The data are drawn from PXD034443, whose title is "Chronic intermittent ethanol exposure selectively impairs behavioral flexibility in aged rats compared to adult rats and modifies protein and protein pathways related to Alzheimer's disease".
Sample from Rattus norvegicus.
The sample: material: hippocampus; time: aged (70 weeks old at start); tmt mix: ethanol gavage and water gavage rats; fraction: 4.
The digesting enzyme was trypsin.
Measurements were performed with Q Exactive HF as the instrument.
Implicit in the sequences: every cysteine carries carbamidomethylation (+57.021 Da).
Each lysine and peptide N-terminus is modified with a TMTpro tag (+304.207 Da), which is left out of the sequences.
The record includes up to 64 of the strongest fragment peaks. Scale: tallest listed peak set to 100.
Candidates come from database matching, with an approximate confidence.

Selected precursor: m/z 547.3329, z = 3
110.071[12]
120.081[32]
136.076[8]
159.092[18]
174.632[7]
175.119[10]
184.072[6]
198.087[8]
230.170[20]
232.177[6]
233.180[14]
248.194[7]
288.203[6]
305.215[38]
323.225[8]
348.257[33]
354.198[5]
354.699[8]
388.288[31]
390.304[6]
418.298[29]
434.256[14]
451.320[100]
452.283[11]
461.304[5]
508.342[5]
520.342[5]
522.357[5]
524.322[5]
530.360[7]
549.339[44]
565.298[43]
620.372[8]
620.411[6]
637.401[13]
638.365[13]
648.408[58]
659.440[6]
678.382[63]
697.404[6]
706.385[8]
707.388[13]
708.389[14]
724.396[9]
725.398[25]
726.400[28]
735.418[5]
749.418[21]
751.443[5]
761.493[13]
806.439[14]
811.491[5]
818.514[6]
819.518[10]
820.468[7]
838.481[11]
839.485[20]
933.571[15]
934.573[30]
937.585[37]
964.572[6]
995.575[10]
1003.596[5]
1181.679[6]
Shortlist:
1) IMVLGANWK	99%
Mods: only the fixed ones; Molecular formula: C64[13C]14H128N14[15N]4O17S; Monoisotopic mass: 1638.9777 Da; Mass error: -0.5 ppm; Explained intensity: 33%; Bond coverage: 8 of 8; From protein: SEC14-like protein 2 (Sec14l2, Q99MS0); Position in protein: 217-225; Protein's organism: Rattus norvegicus
Peak labels: 451.320 y1, 637.401 y2, 751.443 y3, 418.298 b1, 549.339 b2, 648.408 b3, 761.493 b4, 818.514 b5, 1003.596 b7, 620.372 y2-NH3, 390.304 a1, 620.411 a3, 159.092 imm W, 305.215 cleaved tag